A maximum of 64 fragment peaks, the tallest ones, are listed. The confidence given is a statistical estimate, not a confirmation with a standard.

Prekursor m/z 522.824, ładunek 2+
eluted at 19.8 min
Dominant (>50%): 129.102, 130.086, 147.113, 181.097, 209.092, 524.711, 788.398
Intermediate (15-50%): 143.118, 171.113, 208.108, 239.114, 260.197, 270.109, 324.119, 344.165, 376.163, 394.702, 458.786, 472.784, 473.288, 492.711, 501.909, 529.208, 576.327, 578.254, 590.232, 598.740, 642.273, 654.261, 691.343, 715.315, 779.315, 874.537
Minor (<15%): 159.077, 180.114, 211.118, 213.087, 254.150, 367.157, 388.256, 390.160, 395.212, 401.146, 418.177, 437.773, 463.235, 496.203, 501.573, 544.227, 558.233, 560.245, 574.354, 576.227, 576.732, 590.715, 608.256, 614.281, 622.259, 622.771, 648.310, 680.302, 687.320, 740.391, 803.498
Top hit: VAATKVGALSK (prob. 0.98)
Molecular formula: C46H85N13O14; Explained intensity: 22%; Organism: Escherichia coli; Neutral mass: 1043.633 Da; Stretches of unproven order: T4-K5, V6-S10
Peaks accounted for:
- 129.102: y1-H2O
- 130.086: y1-NH3
- 143.118: a2
- 147.113: y1
- 171.113: b2
- 437.773: y9++
- 473.288: y10++
- 574.354: y6
- 803.498: y8
- 874.537: y9

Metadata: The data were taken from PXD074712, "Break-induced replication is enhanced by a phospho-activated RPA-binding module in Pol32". Organisms in this study: Escherichia coli and Saccharomyces cerevisiae. Conditions of this sample: material: recombinant Trx-Pol32 RBM (aa 248-264) fusion protein expressed in E. coli; treatment: in vitro kinase reaction with TAP-tagged Cdc7. The digesting enzyme was trypsin. The mass spectrometer used was Orbitrap Exploris 480, with HCD as the fragmentation method.